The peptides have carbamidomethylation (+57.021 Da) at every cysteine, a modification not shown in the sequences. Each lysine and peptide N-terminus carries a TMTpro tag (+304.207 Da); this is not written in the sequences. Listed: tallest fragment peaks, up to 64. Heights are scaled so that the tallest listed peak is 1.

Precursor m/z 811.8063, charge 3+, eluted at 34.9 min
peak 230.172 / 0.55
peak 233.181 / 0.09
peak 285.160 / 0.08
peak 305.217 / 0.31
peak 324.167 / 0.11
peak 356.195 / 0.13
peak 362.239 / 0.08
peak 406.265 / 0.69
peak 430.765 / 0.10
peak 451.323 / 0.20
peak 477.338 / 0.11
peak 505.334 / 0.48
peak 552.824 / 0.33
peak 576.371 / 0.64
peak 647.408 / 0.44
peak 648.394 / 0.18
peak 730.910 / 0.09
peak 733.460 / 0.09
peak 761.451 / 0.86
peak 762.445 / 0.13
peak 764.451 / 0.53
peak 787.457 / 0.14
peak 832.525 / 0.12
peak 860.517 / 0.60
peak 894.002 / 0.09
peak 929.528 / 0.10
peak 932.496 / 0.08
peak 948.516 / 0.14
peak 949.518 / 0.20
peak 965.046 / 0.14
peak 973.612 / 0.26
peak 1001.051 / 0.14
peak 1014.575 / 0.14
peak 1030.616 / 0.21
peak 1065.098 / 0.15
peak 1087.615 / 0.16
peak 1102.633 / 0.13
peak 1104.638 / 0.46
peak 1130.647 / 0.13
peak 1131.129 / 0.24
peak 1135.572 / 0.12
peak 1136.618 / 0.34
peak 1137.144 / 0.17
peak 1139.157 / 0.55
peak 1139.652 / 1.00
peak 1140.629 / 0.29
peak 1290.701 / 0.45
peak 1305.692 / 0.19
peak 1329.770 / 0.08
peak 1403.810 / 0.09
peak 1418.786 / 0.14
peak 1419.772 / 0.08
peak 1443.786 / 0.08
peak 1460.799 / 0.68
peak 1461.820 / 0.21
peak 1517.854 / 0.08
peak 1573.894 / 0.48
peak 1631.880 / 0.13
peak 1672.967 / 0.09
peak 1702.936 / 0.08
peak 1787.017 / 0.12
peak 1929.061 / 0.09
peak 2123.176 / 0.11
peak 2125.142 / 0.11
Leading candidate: TVAANVIGIGEPSRPSEK [0.99]
Modified residues: only the fixed ones; Calculated monoisotopic mass: 2432.3884 Da; Error: +3.6 ppm; Bonds covered: 12 of 17; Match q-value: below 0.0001; Species: Mus musculus; Observed mass: 2432.397 Da; Order taken from the database: G10-E11, P12-R14, P15-E17
Ion assignments: 451.323 y1 +K, 764.451 y4 +PSE, 1104.638 y7 +PSR, 552.824 y7^2+, 1290.701 y9 +GE, 1460.799 y11 +GI, 730.910 y11^2+, 1573.894 y12 +I, 787.457 y12^2+, 1672.967 y13 +V, 1787.017 y14 +N, 894.002 y14^2+, 929.528 y15^2+ +A, 1929.061 y16 +A, 965.046 y16^2+, 1014.575 y17^2+ +V, 406.265 b1 +T, 505.334 b2 +V, 576.371 b3 +A, 647.408 b4 +A, 761.451 b5 +N, 860.517 b6 +V, 973.612 b7 +I, 1030.616 b8 +G, 1329.770 b11 +IGE, 1087.615 y7-NH3, 1443.786 y11-NH3, 477.338 a2, 733.460 a5, 832.525 a6, 285.160 int(ANV), 356.195 int(VAAN), 305.217 cleaved tag

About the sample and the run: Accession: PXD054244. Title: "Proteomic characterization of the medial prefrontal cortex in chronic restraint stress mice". The sample is from Mus musculus. The sample: material: medial prefrontal cortex. Enzymatic digestion was performed using trypsin. Analysis was carried out on Orbitrap Fusion Lumos.